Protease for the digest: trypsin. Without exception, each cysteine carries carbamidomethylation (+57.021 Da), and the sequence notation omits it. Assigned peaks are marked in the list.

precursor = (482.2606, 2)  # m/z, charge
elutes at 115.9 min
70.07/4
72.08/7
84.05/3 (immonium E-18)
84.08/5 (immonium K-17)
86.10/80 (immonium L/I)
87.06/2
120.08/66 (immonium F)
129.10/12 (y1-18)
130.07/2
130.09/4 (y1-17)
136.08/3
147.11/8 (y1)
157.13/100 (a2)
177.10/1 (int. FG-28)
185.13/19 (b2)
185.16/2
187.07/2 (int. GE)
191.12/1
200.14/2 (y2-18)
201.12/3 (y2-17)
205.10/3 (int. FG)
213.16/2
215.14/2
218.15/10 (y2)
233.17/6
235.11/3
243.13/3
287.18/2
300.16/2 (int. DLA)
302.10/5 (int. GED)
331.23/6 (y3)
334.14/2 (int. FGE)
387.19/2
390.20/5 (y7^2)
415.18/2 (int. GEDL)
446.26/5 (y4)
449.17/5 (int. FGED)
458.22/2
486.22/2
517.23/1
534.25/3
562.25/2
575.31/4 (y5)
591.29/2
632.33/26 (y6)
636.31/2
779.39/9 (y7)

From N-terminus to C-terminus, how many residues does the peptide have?
It contains 9 residues.

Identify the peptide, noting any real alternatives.
ALFGEDLAK (confidence 99%)

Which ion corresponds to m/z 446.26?
That's y4 at m/z 446.26, in other words the last 4 residues (DLAK), charge 1+.

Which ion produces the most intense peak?
m/z 157.13: a2, the first 2 residues (AL), charge 1+, minus CO.

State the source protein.
DNA polymerase I (polA, Q9ZJE9, Helicobacter pylori), residues 712 to 720.

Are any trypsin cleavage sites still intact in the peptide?
Zero.